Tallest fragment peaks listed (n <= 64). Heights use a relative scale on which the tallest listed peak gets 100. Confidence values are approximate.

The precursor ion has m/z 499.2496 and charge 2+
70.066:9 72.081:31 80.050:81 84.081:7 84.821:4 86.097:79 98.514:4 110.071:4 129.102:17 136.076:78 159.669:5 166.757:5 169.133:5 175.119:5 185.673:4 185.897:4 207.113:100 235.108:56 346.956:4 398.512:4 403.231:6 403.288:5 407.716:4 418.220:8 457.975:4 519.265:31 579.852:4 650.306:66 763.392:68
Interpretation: AYLMTGWR
Match probability: 99%
Modifications: none; Formula: C46H68N12O11S; Precursor error: -0.5 ppm; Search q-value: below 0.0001; Taxon: Nitrososphaera viennensis
Interpreted peaks:
207.113: a2
86.097: imm. L/I
136.076: imm. Y
763.392: y6
650.306: y5
235.108: b2
519.265: y4
418.220: y3
175.119: y1

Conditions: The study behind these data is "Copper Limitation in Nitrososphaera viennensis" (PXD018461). Sample species: Nitrososphaera viennensis EN76. Sample conditions: strain: EN76; material: cells; treatment: copper limitation (TETA chelator); time: 13 days; extract: TRIzol protein extract. For digestion, trypsin was used. Recorded on Q Exactive Plus. Note that fragments of known charge are reported as if singly charged.